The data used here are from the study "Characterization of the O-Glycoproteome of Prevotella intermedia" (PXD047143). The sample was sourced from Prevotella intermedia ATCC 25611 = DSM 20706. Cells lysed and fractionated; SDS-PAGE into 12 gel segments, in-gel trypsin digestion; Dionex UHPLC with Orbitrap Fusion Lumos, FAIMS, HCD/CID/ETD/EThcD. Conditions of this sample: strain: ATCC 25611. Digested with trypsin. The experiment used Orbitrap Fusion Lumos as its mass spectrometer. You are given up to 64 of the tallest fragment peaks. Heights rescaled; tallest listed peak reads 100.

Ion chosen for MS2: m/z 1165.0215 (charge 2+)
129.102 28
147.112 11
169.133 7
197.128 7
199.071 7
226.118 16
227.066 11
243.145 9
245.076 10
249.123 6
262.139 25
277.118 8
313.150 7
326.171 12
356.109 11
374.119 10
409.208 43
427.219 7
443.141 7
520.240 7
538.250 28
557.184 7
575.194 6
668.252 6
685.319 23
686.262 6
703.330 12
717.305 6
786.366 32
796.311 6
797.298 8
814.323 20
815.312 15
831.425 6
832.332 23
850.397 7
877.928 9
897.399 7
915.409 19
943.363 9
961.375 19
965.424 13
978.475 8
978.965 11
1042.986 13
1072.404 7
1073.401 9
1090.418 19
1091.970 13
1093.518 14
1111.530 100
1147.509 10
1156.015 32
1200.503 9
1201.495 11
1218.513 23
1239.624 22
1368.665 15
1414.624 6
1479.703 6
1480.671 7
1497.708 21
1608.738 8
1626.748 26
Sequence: EDESNKEEEKPVETFEFDK
Confidence: confident, 99%
Not ruled out: n/a
Chemical formula: C100H149N23O41
Calculated mass: 2328.0281 Da
Intensity explained: 88%
Bonds covered: 15 of 18
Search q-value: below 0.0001
Order taken from the database: E1-D2, S4-N5, P11-V12
Peaks accounted for: 147.112 (y1), 262.139 (y2), 409.208 (y3), 538.250 (y4), 685.319 (y5), 786.366 (y6), 915.409 (y7), 1111.530 (y9), 1239.624 (y10), 1368.665 (y11), 1497.708 (y12), 1626.748 (y13), 877.928 (y14^2+), 1042.986 (y17^2+), 245.076 (b2), 374.119 (b3), 575.194 (b5), 832.332 (b7), 961.375 (b8), 1090.418 (b9), 1218.513 (b10), 1414.624 (b12), 1091.970 (b18^2+), 129.102 (y1-18), 520.240 (y4-18), 897.399 (y7-18), 1093.518 (y9-18), 1479.703 (y12-18), 1480.671 (y12-17), 1608.738 (y13-18), 227.066 (b2-18), 356.109 (b3-18), 443.141 (b4-18), 557.184 (b5-18), 686.262 (b6-17), 814.323 (b7-18), 815.312 (b7-17), 943.363 (b8-18), 1072.404 (b9-18), 1200.503 (b10-18), 1201.495 (b10-17), 1156.015 (precursor-18^2+), 169.133 (int(PV-28)), 197.128 (int(PV)), 243.145 (int(NK)), 249.123 (int(TF)), 277.118 (int(FE)), 326.171 (int(PVE)), 427.219 (int(PVET)), 703.330 (int(PVETFE)), 1073.401 (b9-18 isotope)